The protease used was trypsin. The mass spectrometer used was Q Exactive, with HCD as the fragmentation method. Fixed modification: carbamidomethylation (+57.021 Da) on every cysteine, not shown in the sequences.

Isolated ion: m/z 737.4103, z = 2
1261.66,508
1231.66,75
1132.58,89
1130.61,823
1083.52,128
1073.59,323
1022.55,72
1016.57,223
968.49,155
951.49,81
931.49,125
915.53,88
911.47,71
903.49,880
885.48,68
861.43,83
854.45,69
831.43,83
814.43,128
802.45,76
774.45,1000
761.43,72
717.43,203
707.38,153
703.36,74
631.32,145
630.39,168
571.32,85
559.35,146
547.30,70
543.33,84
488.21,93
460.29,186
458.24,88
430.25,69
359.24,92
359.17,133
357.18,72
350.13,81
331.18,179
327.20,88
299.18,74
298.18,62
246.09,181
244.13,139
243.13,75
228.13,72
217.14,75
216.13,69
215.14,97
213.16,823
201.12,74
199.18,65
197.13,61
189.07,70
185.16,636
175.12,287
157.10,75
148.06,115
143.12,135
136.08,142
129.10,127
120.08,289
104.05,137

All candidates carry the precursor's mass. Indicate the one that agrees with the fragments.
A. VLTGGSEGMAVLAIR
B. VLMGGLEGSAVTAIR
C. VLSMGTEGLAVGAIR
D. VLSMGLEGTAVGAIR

Select B (VLMGGLEGSAVTAIR).

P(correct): 99%
Fragment matches: Imm-M = 104.05, y1+ = 175.12, a2+ = 185.16, internal MG = 189.07, internal VT = 201.12, b2+ = 213.16, internal LE-CO = 215.14, internal GGL = 228.13, internal LE = 243.13, internal MGG = 246.09, internal GGLE = 357.18, internal LMGG = 359.17, y3+ = 359.24, a5+ = 430.25, b5+ = 458.24, y4+ = 460.29, a6+ = 543.33, y5+ = 559.35, b6+ = 571.32, y6+ = 630.39, y7+ = 717.43, y8+ = 774.45, y9-H2O+ = 885.48, y9+ = 903.49, y10+ = 1016.57, y11+ = 1073.59, y12+ = 1130.61, y13+ = 1261.66